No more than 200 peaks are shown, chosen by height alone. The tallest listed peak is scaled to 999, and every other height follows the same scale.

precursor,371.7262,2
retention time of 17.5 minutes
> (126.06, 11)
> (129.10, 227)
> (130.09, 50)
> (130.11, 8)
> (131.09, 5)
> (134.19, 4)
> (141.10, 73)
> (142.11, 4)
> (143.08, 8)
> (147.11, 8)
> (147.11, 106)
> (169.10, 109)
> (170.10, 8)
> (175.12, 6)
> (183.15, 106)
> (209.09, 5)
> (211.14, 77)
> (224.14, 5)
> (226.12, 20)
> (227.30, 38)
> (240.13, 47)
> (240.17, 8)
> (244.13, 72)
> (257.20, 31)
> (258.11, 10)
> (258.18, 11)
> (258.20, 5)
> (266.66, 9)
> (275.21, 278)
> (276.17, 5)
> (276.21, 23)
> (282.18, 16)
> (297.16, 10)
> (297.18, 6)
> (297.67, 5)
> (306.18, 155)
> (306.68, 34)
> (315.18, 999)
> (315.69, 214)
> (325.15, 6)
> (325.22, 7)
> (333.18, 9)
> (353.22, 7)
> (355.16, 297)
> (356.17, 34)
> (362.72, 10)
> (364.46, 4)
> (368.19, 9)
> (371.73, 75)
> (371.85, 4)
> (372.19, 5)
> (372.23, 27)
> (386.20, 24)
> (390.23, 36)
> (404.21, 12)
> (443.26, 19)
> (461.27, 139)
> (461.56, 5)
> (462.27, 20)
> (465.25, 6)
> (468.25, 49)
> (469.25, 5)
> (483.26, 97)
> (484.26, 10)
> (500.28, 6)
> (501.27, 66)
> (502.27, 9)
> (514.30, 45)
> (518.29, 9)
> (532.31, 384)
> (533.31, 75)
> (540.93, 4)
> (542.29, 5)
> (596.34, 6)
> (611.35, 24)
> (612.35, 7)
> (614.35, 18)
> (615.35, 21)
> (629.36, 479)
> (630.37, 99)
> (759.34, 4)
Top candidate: LPAADKK - almost certain, 99%
Mods: none | Precursor mass error: -0.9 ppm | Matched intensity: 93% | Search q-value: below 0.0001 | Neutral mass: 741.438 Da | Residues the ladder does not order: none
Fragment matches: y1 147.11; y2 275.21; y3 390.23; y4 461.27; y5 532.31; y5(2+) 266.66; y6 629.36; y6(2+) 315.18; b2 211.14; b3 282.18; b4 353.22; b5 468.25; b6 596.34; y1-H2O 129.10; y1-NH3 130.09; y2-H2O 257.20; y2-NH3 258.18; y3-H2O 372.23; y4-H2O 443.26; y5-H2O 514.30; y6-H2O 611.35; y6-H2O(2+) 306.18; a2 183.15; a4 325.22; parent-H2O(2+) 362.72; parent(2+) 371.73; int(PA-CO) 141.10; int(AA) 143.08; int(PA) 169.10; int(PAA) 240.13; int(DK) 244.13; int(AAD) 258.11; int(PAAD) 355.16; int(AADK) 386.20; int(PAADK) 483.26; y1-H2O+i 130.11; y1-NH3+i 131.09; int(PA-CO)+i 142.11; int(PA)+i 170.10; y2-H2O+i 258.20; y2+i 276.21; y6-H2O(2+)+i 306.68; y6(2+)+i 315.69; int(PAAD)+i 356.17; y4+i 462.27; b5+i 469.25; int(PAADK)+i 484.26; y5+i 533.31; y6-H2O+i 612.35; y6+i 630.37

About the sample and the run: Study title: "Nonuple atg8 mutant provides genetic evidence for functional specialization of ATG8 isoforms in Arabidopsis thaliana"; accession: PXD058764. Sampled organism(s): Arabidopsis thaliana. Sample conditions: strain: Col-0; material: seedlings, 7-day-old; extract: streptavidin pull-down of biotinylated proteins, on-bead trypsin digest. Digest: trypsin. Instrument and fragmentation method: Orbitrap Exploris 480, HCD.